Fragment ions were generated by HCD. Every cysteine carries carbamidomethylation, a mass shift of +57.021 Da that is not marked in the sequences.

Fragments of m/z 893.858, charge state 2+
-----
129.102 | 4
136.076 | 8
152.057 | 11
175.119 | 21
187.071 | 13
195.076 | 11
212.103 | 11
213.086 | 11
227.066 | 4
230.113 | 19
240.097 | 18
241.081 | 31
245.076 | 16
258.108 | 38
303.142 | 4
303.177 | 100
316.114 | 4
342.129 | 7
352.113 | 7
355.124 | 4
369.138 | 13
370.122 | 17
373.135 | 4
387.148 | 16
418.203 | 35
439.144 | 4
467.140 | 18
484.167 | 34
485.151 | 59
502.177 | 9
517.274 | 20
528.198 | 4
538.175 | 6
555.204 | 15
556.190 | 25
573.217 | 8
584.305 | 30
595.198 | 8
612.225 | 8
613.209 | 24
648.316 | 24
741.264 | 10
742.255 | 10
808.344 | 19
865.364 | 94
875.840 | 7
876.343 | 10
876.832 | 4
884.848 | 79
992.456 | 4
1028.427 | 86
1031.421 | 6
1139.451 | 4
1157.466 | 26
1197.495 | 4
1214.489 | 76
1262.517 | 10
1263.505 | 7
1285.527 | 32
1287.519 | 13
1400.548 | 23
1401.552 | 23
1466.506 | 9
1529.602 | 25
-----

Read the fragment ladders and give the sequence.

The uncharged mass of the precursor at m/z 893.858 (2+) is 1785.701 Da.

y ions in order from the C-terminus, measured from water plus a proton (19.018):
y1 175.119: +156.101 = R
y(n) 303.177: +128.058 = a gap that could be Q, or A + G
y(n) 418.203: +115.026 = D
y(n) 517.274: +99.071 = V
y(n) 648.316: +131.042 = M
y(n) 808.344: +160.028 = C(+57.02)
y(n) 865.364: +57.020 = G
y(n) 1028.427: +163.063 = Y
y(n) 1157.466: +129.039 = E
y(n) 1214.489: +57.023 = G
y(n) 1285.527: +71.038 = A
y(n) 1400.548: +115.021 = D
y(n) 1529.602: +129.054 = E
Final y -> MH+: 257.11 = a gap that could be A + W, or E + Q

b ladder, read from the N-terminal end, beginning with a proton (1.007):
b2 258.108: +257.101 = a gap that could be A + W, or C(+57.02) + P, or E + Q
b3 387.148: +129.040 = E
b4 502.177: +115.029 = D
b5 573.217: +71.040 = A

That gives [257.101]EDAGEYGCMVD[128.058]R; these steps do not settle the rest.

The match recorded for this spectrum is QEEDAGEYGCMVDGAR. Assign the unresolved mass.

257.101 = QE (calculated 257.101)
128.058 = GA (calculated 128.059)
Its calculated mass is 1785.693 Da, and the precursor gives 1785.701.

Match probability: 0.99
Peaks accounted for: 175.119 = y1; 303.177 = y3; 418.203 = y4; 517.274 = y5; 648.316 = y6; 808.344 = y7; 865.364 = y8; 1028.427 = y9; 1157.466 = y10; 1214.489 = y11; 1285.527 = y12; 1400.548 = y13; 1529.602 = y14; 258.108 = b2; 387.148 = b3; 502.177 = b4; 573.217 = b5; 1139.451 = y10-H2O; 240.097 = b2-H2O; 241.081 = b2-NH3; 369.138 = b3-H2O; 370.122 = b3-NH3; 484.167 = b4-H2O; 485.151 = b4-NH3; 555.204 = b5-H2O; 556.190 = b5-NH3; 612.225 = b6-H2O; 613.209 = b6-NH3; 741.264 = b7-H2O; 742.255 = b7-NH3; 1466.506 = b13-H2O; 230.113 = a2; 884.848 = precursor-H2O^2; 187.071 = int. DA; 227.066 = int. ED-H2O; 245.076 = int. ED; 316.114 = int. EDA; 373.135 = int. EDAG; 136.076 = Imm-Y; 1401.552 = y13+i